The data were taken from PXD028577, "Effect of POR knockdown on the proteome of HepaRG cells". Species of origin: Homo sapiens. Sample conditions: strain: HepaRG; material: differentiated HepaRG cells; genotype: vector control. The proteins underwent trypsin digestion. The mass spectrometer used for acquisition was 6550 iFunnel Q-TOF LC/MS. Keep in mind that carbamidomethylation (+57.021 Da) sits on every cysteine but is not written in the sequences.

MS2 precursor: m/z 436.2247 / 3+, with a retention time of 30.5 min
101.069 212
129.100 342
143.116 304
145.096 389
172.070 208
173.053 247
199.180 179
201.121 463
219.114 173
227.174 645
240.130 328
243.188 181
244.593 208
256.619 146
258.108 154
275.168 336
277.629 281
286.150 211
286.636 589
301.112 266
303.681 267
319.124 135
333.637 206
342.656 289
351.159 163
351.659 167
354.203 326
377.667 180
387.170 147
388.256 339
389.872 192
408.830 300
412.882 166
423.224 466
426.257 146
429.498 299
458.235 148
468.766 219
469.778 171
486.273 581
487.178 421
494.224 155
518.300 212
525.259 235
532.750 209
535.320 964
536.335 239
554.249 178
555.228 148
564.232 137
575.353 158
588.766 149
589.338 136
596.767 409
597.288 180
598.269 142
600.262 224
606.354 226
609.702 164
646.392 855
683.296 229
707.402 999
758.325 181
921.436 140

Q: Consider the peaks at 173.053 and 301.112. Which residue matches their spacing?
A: The spacing comes out at 128.059. That corresponds to glutamine (Q), residue mass 128.059.

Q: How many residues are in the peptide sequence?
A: A total of 12 residues.

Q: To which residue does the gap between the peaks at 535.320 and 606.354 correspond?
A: Gap of 71.034 observed, consistent with residue mass 71.037 for alanine (A).

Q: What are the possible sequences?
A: DGQEGITAFLQK
How sure: almost certain, 99%
Other contenders: none in contention

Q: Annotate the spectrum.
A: y6 at 707.402, y4 at 535.320, b5 at 487.178, y1-H2O at 129.100, y3 at 388.256, y2 at 275.168, y6^2+ at 354.203, y5^2+ at 303.681, b3 at 301.112, b2 at 173.053, b7-H2O at 683.296, y5 at 606.354, b6 at 600.262, Q immonium at 101.069, y4-NH3 at 518.300, y5-NH3 at 589.338

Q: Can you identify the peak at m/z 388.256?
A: The peak at m/z 388.256 belongs to y3, i.e. the last 3 residues (LQK), charge 1+.

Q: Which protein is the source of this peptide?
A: Enoyl-CoA hydratase domain-containing protein 3, mitochondrial (ECHDC3, Q96DC8), residues 282 to 293.

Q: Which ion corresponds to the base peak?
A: The ion observed at m/z 707.402 is y6. It represents the last 6 residues (TAFLQK), charge 1+.

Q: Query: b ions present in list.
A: b2, b3, b5 and b6.